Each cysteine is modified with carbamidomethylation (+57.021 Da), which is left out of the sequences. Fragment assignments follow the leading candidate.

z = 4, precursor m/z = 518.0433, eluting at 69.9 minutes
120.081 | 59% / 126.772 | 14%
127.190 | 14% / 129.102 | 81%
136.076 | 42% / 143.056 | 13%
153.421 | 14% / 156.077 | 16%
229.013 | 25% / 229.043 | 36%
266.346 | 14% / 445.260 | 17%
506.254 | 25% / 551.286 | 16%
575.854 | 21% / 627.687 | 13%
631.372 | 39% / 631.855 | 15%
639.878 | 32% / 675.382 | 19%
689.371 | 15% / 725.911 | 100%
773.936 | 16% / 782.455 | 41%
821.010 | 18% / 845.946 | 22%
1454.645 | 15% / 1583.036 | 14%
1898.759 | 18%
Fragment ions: 136.08 (imm. Y), 506.25 (b4), 575.85 (y9^2), 631.37 (y10-NH3^2), 639.88 (y10^2), 725.91 (y12^2), 773.94 (y13-NH3^2), 782.46 (y13^2)
Sequences that fit:
1. KYDVIGDQEHLRLLLRT, highly likely, 90%
Mods: none; Theoretical neutral mass: 2068.1429 Da; Precursor mass error: +0.6 ppm; Intensity explained: 40%; Cleavages seen: 4 of 16; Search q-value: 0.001; Taxon: Homo sapiens; Measured neutral mass: 2068.144 Da; Stretches of unproven order: K1-V4, G6-D7, E9-T17

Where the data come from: The biological material was derived from Homo sapiens. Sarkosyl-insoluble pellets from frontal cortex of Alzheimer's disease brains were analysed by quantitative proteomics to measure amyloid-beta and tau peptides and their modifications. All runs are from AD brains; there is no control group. Sample conditions: material: frontal cortex; clinical group: Alzheimer's disease. The proteins had been digested by Lys-N. The mass spectrometer used was Orbitrap Eclipse, with HCD as the fragmentation method.